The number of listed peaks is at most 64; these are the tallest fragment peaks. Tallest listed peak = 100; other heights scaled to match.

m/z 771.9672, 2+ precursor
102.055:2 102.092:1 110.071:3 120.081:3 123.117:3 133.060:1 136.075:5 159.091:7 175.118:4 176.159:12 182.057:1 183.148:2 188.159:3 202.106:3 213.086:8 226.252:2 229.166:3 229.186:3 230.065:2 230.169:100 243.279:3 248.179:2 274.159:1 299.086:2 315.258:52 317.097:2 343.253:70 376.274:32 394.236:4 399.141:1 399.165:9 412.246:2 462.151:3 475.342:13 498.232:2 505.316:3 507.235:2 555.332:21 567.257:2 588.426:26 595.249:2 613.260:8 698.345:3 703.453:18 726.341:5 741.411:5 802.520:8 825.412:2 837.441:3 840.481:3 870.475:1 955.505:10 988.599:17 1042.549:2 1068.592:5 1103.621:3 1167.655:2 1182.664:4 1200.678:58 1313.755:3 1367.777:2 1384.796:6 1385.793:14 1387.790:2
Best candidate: [TMT6plex]-IPDWVDLVK[TMT6plex] 99%
Mass error: -1.6 ppm; Intensity explained: 80%; Organism: Nematostella vectensis
Matched peaks: 159.09 is W immonium; 213.09 is internal PD; 230.17 is intact tag; 315.26 is a1; 343.25 is b1; 376.27 is y1; 399.17 is internal PDW; 475.34 is y2; 498.23 is internal PDWV; 555.33 is b3; 588.43 is y3; 613.26 is internal PDWVD; 703.45 is y4; 726.34 is internal PDWVDL; 741.41 is b4; 802.52 is y5; 840.48 is b5; 955.51 is b6; 988.60 is y6; 1068.59 is b7; 1103.62 is y7; 1167.66 is b8; 1182.66 is y8-H2O; 1200.68 is y8

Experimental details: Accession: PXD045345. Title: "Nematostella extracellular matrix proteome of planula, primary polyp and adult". Biological source: Nematostella vectensis. Sample details: material: decellularized mesoglea (extracellular matrix). Protease used: trypsin. Analysis was carried out on Q Exactive.